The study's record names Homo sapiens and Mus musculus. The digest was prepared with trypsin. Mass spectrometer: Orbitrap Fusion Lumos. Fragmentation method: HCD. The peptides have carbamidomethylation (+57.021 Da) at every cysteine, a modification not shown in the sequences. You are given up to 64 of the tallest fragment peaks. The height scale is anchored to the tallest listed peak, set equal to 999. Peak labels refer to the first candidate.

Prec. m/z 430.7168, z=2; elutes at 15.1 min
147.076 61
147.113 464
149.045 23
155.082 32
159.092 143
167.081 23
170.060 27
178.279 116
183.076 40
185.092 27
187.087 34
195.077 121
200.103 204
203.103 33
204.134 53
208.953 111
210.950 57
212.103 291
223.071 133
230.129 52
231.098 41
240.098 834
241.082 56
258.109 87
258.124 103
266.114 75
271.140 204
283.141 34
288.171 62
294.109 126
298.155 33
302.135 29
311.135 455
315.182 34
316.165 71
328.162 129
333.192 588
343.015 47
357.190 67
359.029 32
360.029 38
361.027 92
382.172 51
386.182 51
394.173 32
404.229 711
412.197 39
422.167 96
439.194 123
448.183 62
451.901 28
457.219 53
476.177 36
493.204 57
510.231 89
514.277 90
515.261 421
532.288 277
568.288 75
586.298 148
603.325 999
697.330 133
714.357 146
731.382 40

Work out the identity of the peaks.
y1+ = 147.113; y2+ = 333.192; y3+ = 404.229; y4+ = 532.288; y5+ = 603.325; y6+ = 731.382; b2+ = 258.109; y2-H2O+ = 315.182; y2-NH3+ = 316.165; y4-H2O+ = 514.277; y4-NH3+ = 515.261; y5-NH3+ = 586.298; y6-NH3+ = 714.357; b2-H2O+ = 240.098; b2-NH3+ = 241.082; b3-H2O+ = 311.135; b4-H2O+ = 439.194; b5-H2O+ = 510.231; int QA = 200.103; int AW-CO = 230.129; int AW = 258.124; int AQA = 271.140; int QAQ = 328.162; int QAW = 386.182; int AQAW = 457.219; imm. W = 159.092

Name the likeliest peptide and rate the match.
{"EQAQAWK": "confident, 99%"}

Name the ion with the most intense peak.
The peak at m/z 603.325 is the ion y5+, which here means the last 5 residues (AQAWK), charge 1+.

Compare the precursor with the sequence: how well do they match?
The expected m/z is 430.7167, making the error +0.3 ppm.